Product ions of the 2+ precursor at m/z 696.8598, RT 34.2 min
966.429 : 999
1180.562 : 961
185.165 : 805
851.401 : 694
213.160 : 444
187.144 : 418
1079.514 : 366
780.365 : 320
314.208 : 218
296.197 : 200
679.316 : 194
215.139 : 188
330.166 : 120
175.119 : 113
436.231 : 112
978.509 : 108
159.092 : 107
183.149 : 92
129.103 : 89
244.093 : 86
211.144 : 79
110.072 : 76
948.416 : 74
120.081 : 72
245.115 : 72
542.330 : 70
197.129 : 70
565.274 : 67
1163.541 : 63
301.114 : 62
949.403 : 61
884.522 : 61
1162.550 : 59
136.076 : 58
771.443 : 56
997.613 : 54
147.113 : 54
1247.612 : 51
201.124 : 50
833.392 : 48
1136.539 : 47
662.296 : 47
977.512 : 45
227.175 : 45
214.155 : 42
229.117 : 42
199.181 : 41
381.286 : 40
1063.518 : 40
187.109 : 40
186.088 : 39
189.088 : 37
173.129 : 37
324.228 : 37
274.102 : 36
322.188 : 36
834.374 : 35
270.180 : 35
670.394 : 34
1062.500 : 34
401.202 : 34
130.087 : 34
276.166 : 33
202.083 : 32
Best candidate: VITLDATNENFR - secure, 99%
Mods: none
Calculated monoisotopic mass: 1391.7045 Da
Mass error: +0.4 ppm
Share of listed intensity explained: 79%
From protein: Small ribosomal subunit protein eS4B (RPS4B, P0CX36)
Residues whose order the peaks leave open: V1-I2
Labelled peaks: 966.429: y8, 1180.562: y10, 185.165: a2, 851.401: y7, 213.160: b2, 187.144: int(IT-CO), 1079.514: y9, 780.365: y6, 314.208: b3, 296.197: b3-H2O, 679.316: y5, 215.139: int(IT), 330.166: int(TLD), 175.119: y1, 436.231: y3, 244.093: int(NE), 948.416: y8-H2O, 120.081: imm(F), 197.129: int(IT-H2O), 565.274: y4, 1163.541: y10-NH3, 949.403: y8-NH3, 1162.550: y10-H2O, 201.124: int(LD-CO), 833.392: y7-H2O, 662.296: y5-NH3, 229.117: int(LD), 322.188: y2, 834.374: y7-NH3, 401.202: int(TLDA)

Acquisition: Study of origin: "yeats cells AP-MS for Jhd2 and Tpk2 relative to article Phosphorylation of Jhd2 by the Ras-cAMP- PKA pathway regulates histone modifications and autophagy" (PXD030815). Material from Saccharomyces cerevisiae was analysed. Peptides were produced with trypsin as the protease. MS instrument: Q Exactive HF | fragmentation: HCD.